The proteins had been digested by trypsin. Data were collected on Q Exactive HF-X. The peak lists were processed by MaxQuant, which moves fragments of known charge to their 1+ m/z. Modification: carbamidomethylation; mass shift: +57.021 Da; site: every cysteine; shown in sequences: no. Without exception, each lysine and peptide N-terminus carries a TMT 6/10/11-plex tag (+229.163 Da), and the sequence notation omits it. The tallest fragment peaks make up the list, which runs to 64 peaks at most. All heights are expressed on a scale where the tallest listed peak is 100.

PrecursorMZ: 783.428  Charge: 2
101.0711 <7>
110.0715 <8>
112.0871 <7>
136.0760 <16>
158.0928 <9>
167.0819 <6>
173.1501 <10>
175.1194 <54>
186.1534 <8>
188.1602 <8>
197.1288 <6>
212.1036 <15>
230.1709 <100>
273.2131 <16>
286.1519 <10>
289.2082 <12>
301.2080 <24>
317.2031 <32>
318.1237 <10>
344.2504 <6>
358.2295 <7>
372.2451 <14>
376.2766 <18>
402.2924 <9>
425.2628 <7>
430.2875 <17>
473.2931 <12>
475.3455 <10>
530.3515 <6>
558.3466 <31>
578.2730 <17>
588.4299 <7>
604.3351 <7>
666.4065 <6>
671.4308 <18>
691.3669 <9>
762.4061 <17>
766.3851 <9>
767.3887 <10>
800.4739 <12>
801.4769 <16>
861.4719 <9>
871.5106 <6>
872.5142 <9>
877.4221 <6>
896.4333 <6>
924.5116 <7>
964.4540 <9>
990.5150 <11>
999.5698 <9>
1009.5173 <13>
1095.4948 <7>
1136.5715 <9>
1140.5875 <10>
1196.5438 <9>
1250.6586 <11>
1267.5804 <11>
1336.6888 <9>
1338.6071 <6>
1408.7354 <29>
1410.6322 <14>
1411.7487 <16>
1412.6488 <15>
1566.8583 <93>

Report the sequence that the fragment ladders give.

In neutral form, the 2+ precursor at m/z 783.428 has a mass of 1564.841 Da.

y ladder from the C-terminus, baseline water + proton = 19.018:
y1 175.1194: +156.1016 = R
y(n) 766.3851: +591.2657 = an open gap
y(n) 1136.5715: +370.1864 = an open gap
Last y -> MH+ (whole peptide): 429.28 = a mass that would fit L/I + S, or T + V, after taking off the terminal +229.16

Reading the b ions from the N-terminus, with a proton (1.007) as the start:
b1 317.2031: +316.1958 = S with the terminal +229.16
b2 430.2875: +113.0844 = L/I
b3 558.3466: +128.0591 = Q
b4 671.4308: +113.0842 = L/I
b5 800.4739: +129.0431 = E
b6 871.5106: +71.0367 = A
b7 999.5698: +128.0592 = Q

Across the two ladders, b 999.5698 to the complement of y 175.1194: 392.17 = an open gap

Sequence with mass gaps: SLQLEAQ(392.17 Da)R. L stands for leucine or isoleucine, which have the same mass.

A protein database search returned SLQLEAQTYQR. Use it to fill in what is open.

- TYQ: calculated 392.170, observed 392.17
Calculated mass 1564.841 Da; observed 1564.841 Da.

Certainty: high
Marked peaks: y1 = 175.1194, y6 = 766.3851, y9 = 1136.5715, b1 = 317.2031, b2 = 430.2875, b3 = 558.3466, b4 = 671.4308, b5 = 800.4739, b6 = 871.5106, b7 = 999.5698, y1-17 = 158.0928, y2-17 = 286.1519, y7-18 = 877.4221, a1 = 289.2082, a2 = 402.2924, a3 = 530.3515, Q immonium = 101.0711, R-17 immonium = 112.0871, Y immonium = 136.0760, intact tag = 230.1709